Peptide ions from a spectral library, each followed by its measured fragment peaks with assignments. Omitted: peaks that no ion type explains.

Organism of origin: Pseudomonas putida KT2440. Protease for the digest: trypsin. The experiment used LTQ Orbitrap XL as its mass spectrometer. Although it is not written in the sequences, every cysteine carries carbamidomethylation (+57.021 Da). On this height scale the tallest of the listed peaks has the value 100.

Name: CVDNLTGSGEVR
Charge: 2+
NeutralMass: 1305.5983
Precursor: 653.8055
idx  ProductMz  intensity (%)  assignment
1  133.043  13.7  a1
2  175.118  17.2  y1
3  187.144  6.6  int LT-CO
4  197.129  5.6  int LT-H2O
5  215.138  2.7  int LT
6  232.111  100.0  a2
7  260.105  26.4  b2
8  274.187  15.8  y2
9  375.132  13.8  b3
10  602.263  2.6  b5
11  604.303  39.1  y6
12  705.349  68.9  y7
13  818.437  11.2  y8
14  932.480  14.8  y9
15  1047.503  55.6  y10
Probability correct: 98%

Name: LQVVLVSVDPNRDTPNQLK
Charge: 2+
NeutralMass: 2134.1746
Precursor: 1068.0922
idx  ProductMz  intensity (%)  assignment
1  242.149  57.2  b2
2  341.217  54.1  b3
3  440.289  38.7  b4
4  553.366  22.3  b5
5  599.350  11.2  y5
6  652.435  13.4  b6
7  700.395  11.0  y6
8  1059.582  20.7  prec-NH3²⁺
9  1182.621  100.0  y10
10  1297.634  19.3  y11
11  1435.790  6.2  b13
12  1483.742  77.9  y13
13  1582.822  41.1  y14
14  1695.898  10.3  y15
Probability correct: 99%

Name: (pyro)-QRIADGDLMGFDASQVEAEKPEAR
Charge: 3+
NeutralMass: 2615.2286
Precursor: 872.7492
idx  ProductMz  intensity (%)  assignment
1  246.155  34.4  y2
2  472.250  87.4  y4
3  567.285  35.4  b5
4  600.341  18.9  y5
5  729.392  8.8  y6
6  739.334  30.7  b7
7  800.429  37.4  y7
8  852.416  34.2  b8
9  867.067  8.4  prec-NH3³⁺
10  929.467  100.0  y8
11  983.468  57.5  b9
12  1028.529  49.1  y9
13  1040.491  20.7  b10
14  1187.561  9.0  b11
15  1302.570  32.8  b12
16  1588.715  17.0  b15
Probability correct: 99%

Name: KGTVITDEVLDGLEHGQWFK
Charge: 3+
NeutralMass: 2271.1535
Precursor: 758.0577
idx  ProductMz  intensity (%)  assignment
1  294.181  45.0  y2
2  401.704  52.2  y6²⁺
3  499.322  8.9  b5
4  551.276  78.7  y9²⁺
5  665.338  96.3  y5
6  715.393  9.5  b7
7  752.055  19.9  prec-H2O³⁺
8  752.387  56.6  prec-NH3³⁺
9  802.399  54.9  y6
10  844.441  82.5  b8
11  887.421  17.3  y15²⁺
12  896.949  20.9  b17²⁺
13  931.444  50.3  y7
14  943.502  100.0  b9
15  1101.538  52.7  y9
16  1171.608  17.5  b11
17  1216.574  69.3  y10
18  1228.642  9.6  b12
19  1329.657  37.6  y11
Probability correct: 99%